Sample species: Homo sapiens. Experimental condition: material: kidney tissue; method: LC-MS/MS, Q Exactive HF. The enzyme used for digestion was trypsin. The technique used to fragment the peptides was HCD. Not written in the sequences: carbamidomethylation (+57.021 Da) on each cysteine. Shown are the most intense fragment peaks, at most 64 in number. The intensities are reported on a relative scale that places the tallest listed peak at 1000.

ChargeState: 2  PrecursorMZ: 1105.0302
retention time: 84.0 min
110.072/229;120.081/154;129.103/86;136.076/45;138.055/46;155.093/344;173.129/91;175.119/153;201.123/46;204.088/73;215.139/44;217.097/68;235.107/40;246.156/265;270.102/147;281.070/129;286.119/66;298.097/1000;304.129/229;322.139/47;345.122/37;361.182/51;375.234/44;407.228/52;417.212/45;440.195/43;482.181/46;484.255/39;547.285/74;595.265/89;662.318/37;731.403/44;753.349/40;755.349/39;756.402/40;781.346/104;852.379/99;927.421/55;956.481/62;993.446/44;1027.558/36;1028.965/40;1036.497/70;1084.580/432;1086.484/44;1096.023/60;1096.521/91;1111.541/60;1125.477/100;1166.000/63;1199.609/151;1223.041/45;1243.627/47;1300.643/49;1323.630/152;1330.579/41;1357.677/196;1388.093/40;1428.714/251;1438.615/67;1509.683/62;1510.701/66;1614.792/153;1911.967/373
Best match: HCPSLWAGTN[Deamidated]GGTIYAFSLR [99%]
Mods: deamidation on N10 | Elemental formula: C99H145N27O29S | Monoisotopic mass: 2208.0422 Da | Precursor mass error: +1.6 ppm | Share of listed intensity explained: 64% | Protein: LLGL scribble cell polarity complex component 2 (LLGL2, Q6P1M3) | Residues: 729-748 | Taxon: Homo sapiens | Order not shown by the fragments: P3-S4, G12-I14, Y15-F17, S18-L19
What each peak is: 175.119 y1; 375.234 y3; 756.402 y6; 1027.558 y9; 1084.580 y10; 1199.609 y11; 1300.643 y12; 1357.677 y13; 1428.714 y14; 1614.792 y15; 1911.967 y18; 956.481 y18^2; 1036.497 y19^2; 298.097 b2; 482.181 b4; 595.265 b5; 781.346 b6; 852.379 b7; 1125.477 b10; 270.102 a2; 753.349 a6; 1096.023 parent-H2O^2; 1096.521 parent-NH3^2; 173.129 internal SL-CO; 201.123 internal SL; 215.139 internal TI; 235.107 internal YA; 345.122 internal CPS; 484.255 internal PSLW; 110.072 imm H; 120.081 imm F; 136.076 imm Y